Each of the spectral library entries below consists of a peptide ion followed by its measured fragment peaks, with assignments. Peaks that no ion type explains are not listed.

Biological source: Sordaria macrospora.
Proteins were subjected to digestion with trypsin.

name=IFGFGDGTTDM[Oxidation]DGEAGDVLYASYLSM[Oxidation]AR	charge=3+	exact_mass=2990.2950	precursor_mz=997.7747
mz         I(rel)     annotation
1077.50    100        y9+
843.40     71         y7+
914.44     58         y8+
850.44     55         y8-CH4SO+
1190.58    48         y10+
480.22     39         y4+
593.31     35         y5+
779.41     34         y7-CH4SO+
756.37     24         y6+
1459.55    20         b14+
244.09     18         int. AGD
1702.65    15         b17+
416.23     14         y4-CH4SO+
529.31     13         y5-CH4SO+
246.16     11         y2+
692.37     11         y6-CH4SO+
393.19     9          y3+
795.37     9          b8+
318.18     9          b3+
1273.50    8          b12+
261.16     8          b2+
896.42     7          b9+
277.15     6          int. LY
233.16     6          a2+
637.29     6          b6+
777.36     5          b8-H2O+
1158.46    5          b11+
522.27     4          b5+
249.16     4          int. LY-CO
329.19     3          y3-CH4SO+
235.11     2          int. YA
Confidence in the match: 99%

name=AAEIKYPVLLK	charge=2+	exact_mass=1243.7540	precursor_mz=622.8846
mz         I(rel)     annotation
272.12     100        b3+
860.56     98         y7+
732.46     97         y6+
86.10      89         imm. L/I
143.08     82         b2+
129.10     80         y1-H2O+
569.40     70         y5+
147.11     63         y1+
985.57     48         b9+
260.20     45         y2+
676.37     43         b6+
872.49     40         b8+
973.65     36         y8+
115.09     33         a2+
130.09     31         y1-NH3+
542.84     29         y9-H2O++
373.28     27         y3+
1173.73    25         y10+
310.21     23         int. PVL
242.19     21         y2-H2O+
385.21     19         b4+
423.30     16         int. PVLL
357.21     16         a4+
102.06     14         imm. E
473.28     14         int. YPVL
430.78     14         y7++
1102.69    13         y9+
487.33     12         y8++
136.08     8          imm. Y
201.09     6          int. AE
658.36     6          b6-H2O+
387.21     6          b7++
513.30     5          b5+
488.29     5          int. KYPV
1098.64    5          b10+
648.37     4          a6+
360.19     4          int. YPV
422.27     4          y7-NH3++
101.11     3          imm. K
Confidence in the match: 99%

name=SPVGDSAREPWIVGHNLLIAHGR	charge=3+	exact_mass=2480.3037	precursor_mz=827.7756
mz         I(rel)     annotation
1087.62    100        y10+
893.53     89         y8+
1182.55    81         b11+
1451.73    64         b14+
1295.65    60         b12+
666.41     55         y6+
1030.60    54         y9+
779.49     46         y7+
1186.69    42         y11+
1394.70    42         b13+
1100.09    38         y20++ M+1
553.32     35         y5+
899.42     31         b9+
440.24     30         y4+
1702.82    29         b16+
1154.56    27         a11+
185.09     27         b2+
1815.91    25         b17+
1099.58    18         y20++
1013.54    16         y18++
369.20     12         y3+
175.12     11         y1+
232.14     11         y2+
876.50     10         y8-NH3+
195.09     5          int. GH
197.13     5          int. PV
Confidence in the match: 99%

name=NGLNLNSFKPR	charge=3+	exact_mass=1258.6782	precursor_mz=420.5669
mz         I(rel)     annotation
748.41     100        y6+
975.53     83         y8+
272.17     71         y2+
634.37     61         y5+
200.14     52         int. LN-CO
958.51     40         y8-NH3+
228.13     28         int. LN
172.07     27         b2+
431.25     25         y7++
374.71     25         y6++
120.08     24         imm. F
400.27     23         y3+
731.39     21         y6-NH3+
547.34     20         y4+
143.12     19         int. GL-CO
861.49     18         y7+
144.08     18         a2+
175.12     17         y1+
285.16     16         b3+
366.19     13         y6-NH3++
171.11     11         int. GL
317.69     11         y5++
573.32     11         y10++
268.13     7          b3-NH3+
422.74     7          y7-NH3++
844.46     7          y7-NH3+
155.05     6          b2-NH3+
544.82     5          y9++
422.25     4          y7-H2O++
226.15     4          int. KP
Confidence in the match: 99%